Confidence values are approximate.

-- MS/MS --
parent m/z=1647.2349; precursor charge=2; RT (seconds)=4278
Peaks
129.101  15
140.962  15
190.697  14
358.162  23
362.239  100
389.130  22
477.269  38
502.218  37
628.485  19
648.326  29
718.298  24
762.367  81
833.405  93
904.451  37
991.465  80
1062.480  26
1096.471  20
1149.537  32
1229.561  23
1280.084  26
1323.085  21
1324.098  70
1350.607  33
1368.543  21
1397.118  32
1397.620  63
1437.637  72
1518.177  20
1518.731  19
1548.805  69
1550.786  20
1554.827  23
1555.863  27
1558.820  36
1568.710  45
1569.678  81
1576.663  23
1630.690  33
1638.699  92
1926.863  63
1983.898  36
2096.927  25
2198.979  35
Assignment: GSDELFSTC(+57.02)VTNGPFIMSSNSASAANGNDSKK
Estimated confidence: confident
Modifications: carbamidomethylation on C9
Theoretical neutral mass: 3292.4612 Da
Intensity explained: 57%
Protein: Polypyrimidine tract-binding protein 1 (PTBP1, P26599)
Neutral mass: 3292.455 Da
Order not fixed by the main ion series: G1-E4, S7-V10, N12-G13, P14-I16, S19-N20, S21-A22, G27-N28, S30-K32
Peak identities: {"129.101": "y1-H2O", "362.239": "y3", "389.130": "b4", "477.269": "y4", "502.218": "b5", "648.326": "y6", "718.298": "b7-H2O", "762.367": "y7", "833.405": "y8", "904.451": "y9", "991.465": "y10", "1096.471": "b10", "1149.537": "y12", "1323.085": "y26++", "1350.607": "y14", "1368.543": "b13", "1437.637": "y15", "1568.710": "y16", "1638.699": "parent-NH3++", "1926.863": "b18-NH3", "2096.927": "y21"}

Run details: The sample originates from Homo sapiens. Sample conditions: extract: whole proteome; method: triplex SILAC (light/medium/heavy), basic reversed-phase fractionation, Q Exactive; silac mix: light lenalidomide 1 uM, medium lenalidomide 10 uM, heavy DMSO; fraction: 14. Digest: trypsin. Fragmentation used: HCD.